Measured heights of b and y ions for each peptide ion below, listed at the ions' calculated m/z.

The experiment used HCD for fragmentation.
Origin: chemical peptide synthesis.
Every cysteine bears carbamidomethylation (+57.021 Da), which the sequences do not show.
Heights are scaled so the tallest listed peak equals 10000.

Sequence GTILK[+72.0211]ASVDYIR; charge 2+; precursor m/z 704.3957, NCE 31
823.431 10000 = y(7)
1023.547 5933 = y(8)
272.160 4807 = b(3)
175.119 4607 = y(1)
752.394 4302 = y(6)
451.266 2551 = y(3)
1136.631 2537 = y(9)
566.293 1619 = y(4)
412.219 1283 = y(7) 2+
288.203 1036 = y(2)
512.277 869 = y(8) 2+
665.362 756 = y(5)
385.245 701 = b(4)
568.819 646 = y(9) 2+
1120.589 447 = b(10)

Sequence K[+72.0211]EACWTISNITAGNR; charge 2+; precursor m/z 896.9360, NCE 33
832.427 10000 = y(8)
1046.559 9600 = y(10)
1232.638 7573 = y(11)
401.203 5781 = b(3)
945.511 5674 = y(9)
330.166 4719 = b(2)
518.268 3953 = y(5)
745.395 2336 = y(7)
417.220 1959 = y(4)
346.183 1569 = y(3)
175.119 1538 = y(1)
631.352 1504 = y(6)
289.162 242 = y(2)
1504.710 165 = b(13)

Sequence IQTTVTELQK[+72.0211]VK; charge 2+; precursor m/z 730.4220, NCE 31
242.150 10000 = b(2)
917.530 8228 = y(7)
1218.694 7300 = y(10)
1117.646 3311 = y(9)
343.198 2720 = b(3)
1016.599 2534 = y(8)
446.297 2220 = y(3)
687.440 2085 = y(5)
147.113 2069 = y(1)
816.483 1663 = y(6)
574.356 1346 = y(4)
246.181 887 = y(2)
444.245 608 = b(4)
773.404 566 = b(7)
543.314 419 = b(5)
1346.753 271 = y(11)
886.488 235 = b(8)
657.369 137 = b(11) 2+
644.361 134 = b(6)
1313.731 95 = b(11)
459.269 82 = y(7) 2+
408.745 80 = y(6) 2+
607.835 52 = b(10) 2+
609.851 51 = y(10) 2+
1214.663 23 = b(10)

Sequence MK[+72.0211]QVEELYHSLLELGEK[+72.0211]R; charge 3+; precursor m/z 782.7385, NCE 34
1116.626 10000 = y(9)
332.164 8027 = b(2)
1253.685 6270 = y(10)
916.510 5654 = y(7)
175.119 5420 = y(1)
561.299 4543 = y(4)
803.426 4524 = y(6)
674.383 4458 = y(5)
375.235 4387 = y(2)
1416.748 4214 = y(11)
460.222 4077 = b(3)
1029.594 3994 = y(8)
943.997 3679 = y(15) 2+
627.346 2798 = y(10) 2+
1008.026 2399 = y(16) 2+
894.462 2241 = y(14) 2+
829.941 958 = y(13) 2+
1108.084 880 = y(17) 2+
1529.832 656 = y(12)
1787.917 634 = y(14)
504.278 559 = y(3)
559.291 544 = b(4)
659.311 524 = b(10) 2+
708.878 502 = y(11) 2+